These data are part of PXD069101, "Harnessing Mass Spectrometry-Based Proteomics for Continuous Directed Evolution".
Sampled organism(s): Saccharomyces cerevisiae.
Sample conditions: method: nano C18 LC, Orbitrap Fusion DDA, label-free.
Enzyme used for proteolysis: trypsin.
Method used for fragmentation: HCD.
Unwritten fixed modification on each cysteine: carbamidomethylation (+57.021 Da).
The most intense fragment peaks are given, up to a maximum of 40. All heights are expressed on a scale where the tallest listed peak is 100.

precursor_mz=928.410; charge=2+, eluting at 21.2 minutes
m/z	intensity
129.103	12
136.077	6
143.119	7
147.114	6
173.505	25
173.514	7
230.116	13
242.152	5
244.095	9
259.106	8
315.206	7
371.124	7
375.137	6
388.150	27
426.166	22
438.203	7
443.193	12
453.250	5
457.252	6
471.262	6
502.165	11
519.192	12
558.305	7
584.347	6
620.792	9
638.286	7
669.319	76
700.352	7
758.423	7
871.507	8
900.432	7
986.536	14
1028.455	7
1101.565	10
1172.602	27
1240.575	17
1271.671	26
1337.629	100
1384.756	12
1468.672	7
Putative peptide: SGNEMPPQDAEGWFYK, near certain, 99%
PTMs: none
Molecular formula: C83H114N20O27S
Matched intensity: 60%
Residues whose order the peaks leave open: S1-N3, P7-D9, A10-E11, G12-W13, F14-Y15
Annotated peaks: y1-H2O 129.10, Imm-Y 136.08, y1 147.11, internal NE 244.10, b3 259.11, b4-NH3 371.12, internal NEM 375.14, b4 388.15, internal PPQD 438.20, y3 457.25, b5-NH3 502.17, b5 519.19, y10²⁺ 620.79, internal PPQDAE 638.29, y11²⁺ 669.32, y5 700.35, y7 900.43, y10 1240.58, y11 1337.63, y12 1468.67